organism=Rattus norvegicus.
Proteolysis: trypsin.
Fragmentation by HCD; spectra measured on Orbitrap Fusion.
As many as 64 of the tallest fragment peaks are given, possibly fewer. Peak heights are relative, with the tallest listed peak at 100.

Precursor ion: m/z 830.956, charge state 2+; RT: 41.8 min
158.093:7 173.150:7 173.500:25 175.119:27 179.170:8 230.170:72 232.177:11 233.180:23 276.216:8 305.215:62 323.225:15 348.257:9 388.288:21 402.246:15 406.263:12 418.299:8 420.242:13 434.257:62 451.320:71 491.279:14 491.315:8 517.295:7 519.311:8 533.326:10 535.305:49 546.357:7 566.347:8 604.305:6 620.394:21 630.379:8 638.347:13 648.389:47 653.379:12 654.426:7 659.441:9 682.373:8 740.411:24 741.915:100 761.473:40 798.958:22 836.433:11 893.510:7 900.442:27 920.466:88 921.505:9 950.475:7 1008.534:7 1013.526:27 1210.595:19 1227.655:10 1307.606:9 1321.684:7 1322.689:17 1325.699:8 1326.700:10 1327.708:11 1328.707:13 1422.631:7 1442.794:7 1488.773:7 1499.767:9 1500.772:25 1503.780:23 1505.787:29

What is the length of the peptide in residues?
9 residues in total.

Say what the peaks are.
ion	m/z
y1	451.320
y2	566.347
y3	653.379
y4	740.411
y5	900.442
y6	1013.526
y8	1227.655
b1	434.257
b2	535.305
b3	648.389
b4	761.473
b5	921.505
b6	1008.534
b8	1210.595
b2-H2O	517.295
b3-H2O	630.379
a1	406.263
a3	620.394
a5	893.510
tag ion	305.215

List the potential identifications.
{"[+304.2071]-ETILC[+57.0215]SSDK[+304.2071]": "99%"}

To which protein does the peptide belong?
Calsyntenin-1 (Clstn1, Q6Q0N0), residues 392 to 400.